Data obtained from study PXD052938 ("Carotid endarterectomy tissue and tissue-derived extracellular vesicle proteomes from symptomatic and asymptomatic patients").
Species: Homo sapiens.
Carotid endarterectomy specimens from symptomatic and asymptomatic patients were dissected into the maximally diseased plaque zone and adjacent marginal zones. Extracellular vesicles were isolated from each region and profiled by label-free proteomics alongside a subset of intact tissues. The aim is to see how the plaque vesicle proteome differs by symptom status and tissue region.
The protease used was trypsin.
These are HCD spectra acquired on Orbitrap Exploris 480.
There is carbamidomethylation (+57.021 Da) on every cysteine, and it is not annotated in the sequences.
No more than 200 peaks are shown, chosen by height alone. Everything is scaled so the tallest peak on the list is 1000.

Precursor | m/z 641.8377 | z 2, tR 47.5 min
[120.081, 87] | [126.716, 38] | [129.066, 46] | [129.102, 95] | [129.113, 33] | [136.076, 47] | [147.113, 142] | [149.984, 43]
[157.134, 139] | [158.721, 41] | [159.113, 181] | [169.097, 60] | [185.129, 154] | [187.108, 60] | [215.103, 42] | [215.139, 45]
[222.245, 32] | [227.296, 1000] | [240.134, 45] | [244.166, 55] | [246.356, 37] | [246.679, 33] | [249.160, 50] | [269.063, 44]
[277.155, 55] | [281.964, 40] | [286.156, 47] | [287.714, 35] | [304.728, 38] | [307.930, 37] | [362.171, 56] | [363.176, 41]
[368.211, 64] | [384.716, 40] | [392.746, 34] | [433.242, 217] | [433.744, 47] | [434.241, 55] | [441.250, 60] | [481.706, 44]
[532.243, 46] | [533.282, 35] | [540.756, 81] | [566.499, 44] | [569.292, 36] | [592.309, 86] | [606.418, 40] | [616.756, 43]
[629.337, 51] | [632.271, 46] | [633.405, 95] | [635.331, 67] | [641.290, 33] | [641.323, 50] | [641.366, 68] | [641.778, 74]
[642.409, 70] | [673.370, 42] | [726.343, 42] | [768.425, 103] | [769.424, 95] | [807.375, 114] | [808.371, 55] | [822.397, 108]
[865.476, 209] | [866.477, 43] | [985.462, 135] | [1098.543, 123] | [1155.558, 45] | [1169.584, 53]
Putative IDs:
1) IALYETPTGW[Trp->Kynurenin]K [high]
Formula: C60H91N13O18
Calculated mass: 1281.6605 Da
Precursor error: +0.3 ppm
Share of listed intensity explained: 19%
Backbone bonds with an ion: 6 of 10
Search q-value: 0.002
Protein's organism: Homo sapiens
Annotation: y1-H2O at 129.102, imm Y at 136.076, y1 at 147.113, a2 at 157.134, b2 at 185.129, y5 at 592.309, y7 at 822.397, y8 at 985.462, y9 at 1098.543, y10 at 1169.584